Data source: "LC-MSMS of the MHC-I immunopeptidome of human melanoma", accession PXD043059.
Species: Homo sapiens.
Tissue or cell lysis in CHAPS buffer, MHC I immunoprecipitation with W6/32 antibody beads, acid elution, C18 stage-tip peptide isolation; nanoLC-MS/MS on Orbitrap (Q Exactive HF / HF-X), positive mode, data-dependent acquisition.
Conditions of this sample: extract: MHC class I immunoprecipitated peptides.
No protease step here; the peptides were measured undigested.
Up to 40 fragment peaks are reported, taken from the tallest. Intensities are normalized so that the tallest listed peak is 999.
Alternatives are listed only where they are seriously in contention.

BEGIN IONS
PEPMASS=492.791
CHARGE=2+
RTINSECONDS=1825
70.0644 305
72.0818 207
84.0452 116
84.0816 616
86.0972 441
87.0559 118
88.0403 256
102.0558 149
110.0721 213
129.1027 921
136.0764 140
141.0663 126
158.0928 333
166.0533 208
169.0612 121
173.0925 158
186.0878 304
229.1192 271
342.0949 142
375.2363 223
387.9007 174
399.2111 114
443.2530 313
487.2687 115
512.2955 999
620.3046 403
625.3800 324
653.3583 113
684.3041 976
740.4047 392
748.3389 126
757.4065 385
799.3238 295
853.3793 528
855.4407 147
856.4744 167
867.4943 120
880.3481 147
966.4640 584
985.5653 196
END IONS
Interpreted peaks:
443.2530: y4
757.4065: y7
856.4744: y8
867.4943: b8
229.1192: y2-H2O
70.0644: imm. P
72.0818: imm. V
84.0452: imm. E-H2O
84.0816: imm. K-NH3
102.0558: imm. E
Peptide call: KVGEKPVEV 0.90
Modified residues: none | Elemental formula: C44H77N11O14 | Calculated mass: 983.5651 Da | Cleavages seen: 4 of 8 | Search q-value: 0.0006 | Observed mass: 983.567 Da | Residues the ladder does not order: G3-K5, P6-E8